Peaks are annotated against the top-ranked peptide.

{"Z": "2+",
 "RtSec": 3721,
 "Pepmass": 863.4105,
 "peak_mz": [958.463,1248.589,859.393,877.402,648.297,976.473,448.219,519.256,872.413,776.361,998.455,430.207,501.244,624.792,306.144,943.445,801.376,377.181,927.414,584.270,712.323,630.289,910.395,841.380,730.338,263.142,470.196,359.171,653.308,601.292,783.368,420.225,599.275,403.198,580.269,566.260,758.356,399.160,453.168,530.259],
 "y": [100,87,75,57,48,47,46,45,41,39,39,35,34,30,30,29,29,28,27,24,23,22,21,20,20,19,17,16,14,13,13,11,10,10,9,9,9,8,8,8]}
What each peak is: y2 = 263.142, b3 = 306.144, b4 = 377.181, b5 = 448.219, b6 = 519.256, b7 = 648.297, b8 = 776.361, b9 = 877.402, b10 = 976.473, b13 = 1248.589, y4-H2O = 403.198, b4-H2O = 359.171, b5-H2O = 430.207, b6-H2O = 501.244, b7-H2O = 630.289, b9-H2O = 859.393, b10-H2O = 958.463, a5 = 420.225
What it could be:
1) SAFAAAEQTVSNAGSAIM: 99%
Bond coverage: 10 of 17 | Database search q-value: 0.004 | Termini: one end was not made by the enzyme

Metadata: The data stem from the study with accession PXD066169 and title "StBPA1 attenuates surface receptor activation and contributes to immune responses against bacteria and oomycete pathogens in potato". Sample: Solanum tuberosum. Sample conditions: material: recombinant protein (GST-StBPA) in vitro kinase reaction; treatment: MBP-StBAK1 kinase domain. Proteolysis: trypsin. Recorded on Q Exactive.